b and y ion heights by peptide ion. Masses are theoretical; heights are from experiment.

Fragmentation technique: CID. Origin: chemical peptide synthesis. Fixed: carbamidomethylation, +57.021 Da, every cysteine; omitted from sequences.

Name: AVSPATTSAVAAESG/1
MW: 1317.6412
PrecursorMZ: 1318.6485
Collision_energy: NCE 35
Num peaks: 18
426.2347 1 b5
527.2824 2 b6
533.2566 1 y6
604.2937 2 y7
628.3301 8 b7
691.3257 4 y8
715.3621 12 b8
786.3992 30 b9
792.3734 3 y9
885.4677 54 b10
893.4211 5 y10
956.5048 37 b11
964.4582 1 y11
1027.5419 54 b12
1061.5110 28 y12
1148.5430 24 y13
1156.5845 100 b13
1243.6165 90 b14

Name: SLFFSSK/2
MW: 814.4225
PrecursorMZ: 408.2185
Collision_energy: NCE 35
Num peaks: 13
147.1128 1 y1
201.1234 30 b2
234.1448 1 y2
308.1605 3 y5++
321.1768 2 y3
348.1918 5 b3
364.7025 1 y6++
468.2453 11 y4
495.2602 1 b4
582.2922 1 b5
615.3137 100 y5
669.3243 1 b6
728.3978 1 y6

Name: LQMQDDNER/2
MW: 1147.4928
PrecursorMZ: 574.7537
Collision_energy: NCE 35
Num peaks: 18
175.1190 1 y1
242.1499 32 b2
304.1616 1 y2
373.1904 7 b3
388.6621 1 y6++
418.2045 5 y3
454.1823 7 y7++
501.2490 5 b4
518.2116 9 y8++
533.2314 7 y4
616.2759 4 b5
648.2584 17 y5
731.3029 2 b6
776.3170 23 y6
845.3458 1 b7
907.3574 100 y7
974.3884 1 b8
1035.4160 1 y8

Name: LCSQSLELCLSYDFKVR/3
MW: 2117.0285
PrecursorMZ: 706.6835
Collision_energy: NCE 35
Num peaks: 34
274.1220 5 b2
274.1874 5 y2
275.1790 1 y4++
361.1540 1 b3
402.2823 1 y3
414.2242 1 y6++
457.7402 1 y7++
489.2126 1 b4
514.2822 1 y8++
549.3508 2 y4
576.2446 3 b5
594.2975 4 y9++
664.3777 4 y5
689.3287 10 b6
715.3608 2 y11++
771.9029 6 y12++
815.4189 12 y13++
818.3713 1 b7
827.4410 2 y6
879.4482 8 y14++
914.4730 8 y7
922.9642 100 y15++
931.4553 1 b8
972.4657 1 b16++
1002.9795 11 y16++
1027.5571 1 y8
1091.4860 1 b9
1187.5878 1 y9
1204.5701 1 b10
1291.6021 1 b11
1300.6719 1 y10
1429.7144 1 y11
1454.6654 1 b12
1629.8304 1 y13

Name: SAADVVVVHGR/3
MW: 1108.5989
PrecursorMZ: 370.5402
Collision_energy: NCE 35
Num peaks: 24
159.0764 11 b2
175.1190 1 y1
185.1033 1 y3++
230.1135 2 b3
232.1404 1 y2
234.6375 1 y4++
284.1717 2 y5++
333.7059 4 y6++
345.1405 3 b4
369.1993 1 y3
383.2401 6 y7++
439.7402 1 b9++
440.7536 13 y8++
444.2089 1 b5
468.2509 3 b10++
468.2677 3 y4
476.2722 100 y9++
511.7907 4 y10++
543.2773 1 b6
567.3362 2 y5
642.3457 1 b7
666.4045 1 y6
741.4141 1 b8
765.4730 1 y7